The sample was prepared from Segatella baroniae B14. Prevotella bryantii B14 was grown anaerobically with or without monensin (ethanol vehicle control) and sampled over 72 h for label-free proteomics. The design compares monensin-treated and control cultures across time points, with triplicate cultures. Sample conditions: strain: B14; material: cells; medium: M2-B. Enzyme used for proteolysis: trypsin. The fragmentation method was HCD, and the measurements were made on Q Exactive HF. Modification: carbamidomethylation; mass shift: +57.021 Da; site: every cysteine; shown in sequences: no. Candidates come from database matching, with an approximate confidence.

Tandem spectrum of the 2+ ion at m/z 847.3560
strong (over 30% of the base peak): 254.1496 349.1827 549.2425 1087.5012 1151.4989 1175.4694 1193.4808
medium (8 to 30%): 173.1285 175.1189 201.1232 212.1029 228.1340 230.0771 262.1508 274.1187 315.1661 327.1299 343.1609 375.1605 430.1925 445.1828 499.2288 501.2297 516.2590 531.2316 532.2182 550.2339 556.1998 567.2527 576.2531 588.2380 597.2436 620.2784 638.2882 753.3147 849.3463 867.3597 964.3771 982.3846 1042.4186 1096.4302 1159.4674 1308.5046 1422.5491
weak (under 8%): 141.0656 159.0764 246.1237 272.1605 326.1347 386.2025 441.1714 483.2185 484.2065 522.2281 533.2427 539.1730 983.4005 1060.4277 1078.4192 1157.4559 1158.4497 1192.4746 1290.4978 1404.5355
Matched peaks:
m/z 175.12: y1
m/z 262.15: y2
m/z 349.18: y3
m/z 567.25: y4
m/z 638.29: y5
m/z 753.31: y6
m/z 867.36: y7
m/z 982.38: y8
m/z 1096.43: y9
m/z 1193.48: y10
m/z 597.24: y10^2
m/z 1308.50: y11
m/z 1422.55: y12
m/z 159.08: b2
m/z 272.16: b3
m/z 386.20: b4
m/z 501.23: b5
m/z 549.24: y4-18
m/z 620.28: y5-18
m/z 849.35: y7-18
m/z 964.38: y8-18
m/z 1078.42: y9-18
m/z 1175.47: y10-18
m/z 588.24: y10-18^2
m/z 1290.50: y11-18
m/z 1404.54: y12-18
m/z 141.07: b2-18
m/z 254.15: b3-18
m/z 483.22: b5-18
m/z 484.21: b5-17
m/z 173.13: internal SI-28
m/z 201.12: internal SI
m/z 212.10: internal PN
m/z 228.13: internal IN
m/z 230.08: internal ND
m/z 315.17: internal SIN
m/z 327.13: internal NDP
m/z 343.16: internal IND
m/z 430.19: internal SIND
m/z 441.17: internal NDPN
m/z 556.20: internal PNDND
Rank 1: ASINDPNDNDAW[+31.9898]SSR
Assignment confidence: strong
Alternatives: -
PTMs: dioxidation on W12
Formula: C67H100N22O30
Error: -0.1 ppm
Explained intensity: 67%
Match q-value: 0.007
From protein: TonB-dependent receptor, plug (PBR_0363, D8DY14)
Protein positions: 985-999
Organism: Segatella baroniae
Observed mass: 1692.697 Da